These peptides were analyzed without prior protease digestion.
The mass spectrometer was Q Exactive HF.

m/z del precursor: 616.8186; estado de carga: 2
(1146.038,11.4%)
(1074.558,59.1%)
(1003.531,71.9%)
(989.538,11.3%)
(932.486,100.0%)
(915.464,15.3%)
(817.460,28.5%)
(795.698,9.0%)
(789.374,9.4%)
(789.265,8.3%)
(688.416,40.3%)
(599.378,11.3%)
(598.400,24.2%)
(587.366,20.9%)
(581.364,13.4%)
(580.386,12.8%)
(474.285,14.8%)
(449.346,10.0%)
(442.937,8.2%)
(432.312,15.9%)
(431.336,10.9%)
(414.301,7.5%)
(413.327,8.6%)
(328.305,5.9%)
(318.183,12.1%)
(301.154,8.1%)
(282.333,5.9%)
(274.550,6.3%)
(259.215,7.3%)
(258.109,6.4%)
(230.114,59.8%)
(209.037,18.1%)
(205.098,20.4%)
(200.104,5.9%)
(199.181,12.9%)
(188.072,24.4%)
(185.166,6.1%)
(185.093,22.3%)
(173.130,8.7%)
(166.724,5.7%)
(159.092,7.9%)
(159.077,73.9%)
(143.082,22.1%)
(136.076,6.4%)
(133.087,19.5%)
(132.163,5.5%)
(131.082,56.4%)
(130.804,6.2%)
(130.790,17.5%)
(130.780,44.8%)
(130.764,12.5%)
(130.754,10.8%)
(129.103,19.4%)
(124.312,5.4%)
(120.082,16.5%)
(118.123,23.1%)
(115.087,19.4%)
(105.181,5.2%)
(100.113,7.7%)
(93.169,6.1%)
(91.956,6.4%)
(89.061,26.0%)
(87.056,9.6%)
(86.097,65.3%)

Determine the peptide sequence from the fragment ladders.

Precursor at m/z 616.8186 and 2+, hence neutral mass 1231.623 Da.

Starting from water plus a proton (19.018), the y series reads from the C-terminus:
y1 205.098: +186.080 = W
y2 318.183: +113.085 = L/I
y3 474.285: +156.102 = R
y4 587.366: +113.081 = L/I
y5 688.416: +101.050 = T
y6 817.460: +129.044 = E
y7 932.486: +115.026 = D
y8 1003.531: +71.045 = A
y9 1074.558: +71.027 = A
Mass difference, last y ion to MH+: 158.07 = a gap, perhaps A + S, or G + T

From a start of one proton (1.007), the b ions read from the N-terminal end:
b2 159.077: +158.070 = a gap, perhaps A + S, or G + T
b3 230.114: +71.037 = A
b4 301.154: +71.040 = A
b 915.464: +614.310 = a gap, left open
Gap from the last b ion to MH+ - H2O: 299.16 = a gap, perhaps L/I + W

That gives <gap 158.070>AADETLRLW; these steps do not settle the rest. L stands for leucine or isoleucine, which have the same mass.

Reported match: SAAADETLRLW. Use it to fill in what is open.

The gap of 158.070 is SA, calculated 158.069.
Total: 1231.620 Da calculated, 1231.623 Da from the precursor.

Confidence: secure, 99%
Peaks accounted for:
86.097 imm(L/I)
115.087 internal-AA-CO
131.082 a2
143.082 internal-AA
159.077 b2
159.092 imm(W)
205.098 y1
230.114 b3
258.109 internal-AAD
301.154 b4
318.183 y2
474.285 y3
587.366 y4
688.416 y5
817.460 y6
915.464 b9
932.486 y7
1003.531 y8
1074.558 y9